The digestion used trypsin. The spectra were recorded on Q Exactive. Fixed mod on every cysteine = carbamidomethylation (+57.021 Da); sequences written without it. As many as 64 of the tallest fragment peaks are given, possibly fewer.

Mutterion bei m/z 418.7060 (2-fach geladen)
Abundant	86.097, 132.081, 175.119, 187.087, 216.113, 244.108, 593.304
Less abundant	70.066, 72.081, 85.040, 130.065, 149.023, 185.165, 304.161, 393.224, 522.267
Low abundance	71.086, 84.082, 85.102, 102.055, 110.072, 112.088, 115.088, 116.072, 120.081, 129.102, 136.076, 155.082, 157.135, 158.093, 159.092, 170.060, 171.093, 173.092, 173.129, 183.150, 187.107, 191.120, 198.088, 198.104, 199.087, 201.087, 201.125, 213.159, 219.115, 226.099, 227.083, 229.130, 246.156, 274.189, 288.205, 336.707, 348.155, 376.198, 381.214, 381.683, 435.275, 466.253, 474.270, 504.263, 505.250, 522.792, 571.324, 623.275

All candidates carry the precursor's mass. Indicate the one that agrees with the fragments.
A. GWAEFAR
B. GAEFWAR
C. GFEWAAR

Option A, GWAEFAR.

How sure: 0.99
Fragment assignments:
102.06 E immonium
112.09 R-NH3 immonium
120.08 F immonium
158.09 y1-NH3
159.09 W immonium
173.09 AE-CO internal
175.12 y1
191.12 FA-CO internal
201.09 AE internal
216.11 a2
219.12 FA internal
226.10 b2-H2O
229.13 y2-NH3
244.11 b2
246.16 y2
348.16 AEF internal
376.20 y3-NH3
381.68 y6-NH3++
393.22 y3
522.27 y4
593.30 y5